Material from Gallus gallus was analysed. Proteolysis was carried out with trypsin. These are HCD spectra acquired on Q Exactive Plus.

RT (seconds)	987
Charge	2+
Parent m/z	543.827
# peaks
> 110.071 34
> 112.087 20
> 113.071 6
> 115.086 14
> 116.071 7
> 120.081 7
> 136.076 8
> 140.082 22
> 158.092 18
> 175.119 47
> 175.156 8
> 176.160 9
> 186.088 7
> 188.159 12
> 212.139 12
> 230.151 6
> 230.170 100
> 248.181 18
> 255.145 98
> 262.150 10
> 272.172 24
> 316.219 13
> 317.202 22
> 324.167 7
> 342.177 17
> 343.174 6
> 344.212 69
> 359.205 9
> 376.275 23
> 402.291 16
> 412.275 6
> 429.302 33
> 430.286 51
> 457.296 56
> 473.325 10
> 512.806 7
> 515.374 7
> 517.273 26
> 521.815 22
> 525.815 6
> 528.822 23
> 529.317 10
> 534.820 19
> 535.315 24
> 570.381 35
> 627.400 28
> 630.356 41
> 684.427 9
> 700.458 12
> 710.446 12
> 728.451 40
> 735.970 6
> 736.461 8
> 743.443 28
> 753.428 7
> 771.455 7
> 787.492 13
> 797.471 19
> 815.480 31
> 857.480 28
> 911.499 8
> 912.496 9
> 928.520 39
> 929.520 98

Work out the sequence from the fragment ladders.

The 2+ precursor at m/z 543.827 corresponds to a neutral mass of 1085.639 Da.

y ladder, starting at 19.018 for water plus a proton, read from the C-terminus:
y1 175.119: +156.101 = R
y2 272.172: +97.053 = P
y3 359.205: +87.033 = S
y5 517.273: +158.068 = a gap that fits A + S, or G + T (order open)
y6 630.356: +113.083 = L/I
y7 743.443: +113.087 = L/I
How far from the last y ion to MH+? 343.20 = N with the terminal +229.16

b ions: N-terminus first, starting mass one proton (1.007):
b1 344.212: +343.205 = N with the terminal +229.16
b2 457.296: +113.084 = L/I
b3 570.381: +113.085 = L/I
b4 627.400: +57.019 = G
b5 728.451: +101.051 = T
b6 815.480: +87.029 = S
Beyond the last b ion, up to the whole peptide (MH+, less water): 253.16 = a gap that fits P + R (order open)

[TMT6plex]-NILGTSPR is the matched peptide, and its calculated mass is 1085.640 Da. The mass differences alone cannot distinguish L from I.

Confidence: 99%
Identified fragments:
112.09 immonium R-NH3
158.09 y1-NH3
175.12 y1
230.17 cleaved tag
255.15 y2-NH3
272.17 y2
316.22 a1
342.18 y3-NH3
344.21 b1
359.21 y3
429.30 a2
457.30 b2
517.27 y5
534.82 precursor-H2O++
535.32 precursor-NH3++
570.38 b3
627.40 b4
630.36 y6
700.46 a5
710.45 b5-H2O
728.45 b5
743.44 y7
787.49 a6
797.47 b6-H2O
815.48 b6